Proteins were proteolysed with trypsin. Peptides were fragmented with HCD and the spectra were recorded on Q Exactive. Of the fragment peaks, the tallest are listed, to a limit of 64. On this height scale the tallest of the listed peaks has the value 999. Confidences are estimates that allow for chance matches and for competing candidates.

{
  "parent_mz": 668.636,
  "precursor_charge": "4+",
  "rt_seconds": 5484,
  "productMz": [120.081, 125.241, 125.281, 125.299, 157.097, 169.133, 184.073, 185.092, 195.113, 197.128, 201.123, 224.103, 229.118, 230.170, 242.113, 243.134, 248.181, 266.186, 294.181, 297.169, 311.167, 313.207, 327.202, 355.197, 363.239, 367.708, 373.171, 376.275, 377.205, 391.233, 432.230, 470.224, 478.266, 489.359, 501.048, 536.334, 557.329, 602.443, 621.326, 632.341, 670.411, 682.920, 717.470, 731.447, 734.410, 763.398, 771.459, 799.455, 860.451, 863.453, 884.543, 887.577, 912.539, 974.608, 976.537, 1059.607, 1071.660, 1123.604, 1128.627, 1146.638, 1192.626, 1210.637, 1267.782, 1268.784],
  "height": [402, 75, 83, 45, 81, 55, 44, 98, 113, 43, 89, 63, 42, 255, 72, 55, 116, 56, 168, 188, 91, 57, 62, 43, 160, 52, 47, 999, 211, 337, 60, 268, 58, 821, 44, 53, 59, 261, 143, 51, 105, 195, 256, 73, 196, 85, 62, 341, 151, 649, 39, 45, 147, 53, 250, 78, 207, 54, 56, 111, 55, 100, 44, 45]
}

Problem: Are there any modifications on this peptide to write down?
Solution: Yes, the peptide bears a TMT 6/10/11-plex tag on the N-terminus, oxidation on M1 and a TMT 6/10/11-plex tag on K20.

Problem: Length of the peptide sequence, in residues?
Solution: A total of 20 residues.

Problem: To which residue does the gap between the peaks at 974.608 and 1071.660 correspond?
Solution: It works out to 97.052, which fits proline (P) (residue mass 97.053).

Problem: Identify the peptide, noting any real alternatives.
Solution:
#1 [TMT6plex]-M[Oxidation]PFLEIFSPPPVPSGLDLLK[TMT6plex], 0.99

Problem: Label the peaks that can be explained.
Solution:
120.081	F immonium
157.097	int SP-28
169.133	int PV-28
185.092	int SP
195.113	int PP
197.128	int PV
201.123	int LD-28
224.103	int PSG-18
229.118	int LD
230.170	cleaved tag
242.113	int PSG
243.134	int LE
294.181	int PPV
355.197	int PSGL
373.171	int SGLD
376.275	y1
377.205	b1
391.233	int PPPV
470.224	int PSGLD
478.266	int PPVPS
489.359	y2
536.334	y8^2+
557.329	b3-64
602.443	y3
621.326	b3
670.411	b4-64
682.920	y11^2+
717.470	y4
731.447	y12^2+
734.410	b4
799.455	b5-64
863.453	b5
887.577	y6
912.539	b6-64
974.608	y7
976.537	b6
1059.607	b7-64
1071.660	y8
1123.604	b7
1146.638	b8-64
1192.626	b8-18
1210.637	b8
1267.782	y10
1268.784	y10 isotope

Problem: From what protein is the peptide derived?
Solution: Sulfotransferase (LOC115530703, A0A8C4Z434), residues 92 to 111.

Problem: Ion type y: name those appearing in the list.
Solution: y1, y2, y3, y4, y6, y7, y8, y10, y11 and y12.

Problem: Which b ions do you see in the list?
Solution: b1, b3, b4, b5, b6, b7 and b8.

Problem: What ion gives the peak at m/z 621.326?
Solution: The annotation at m/z 621.326 is b3, which stands for the first 3 residues (MPF), charge 1+.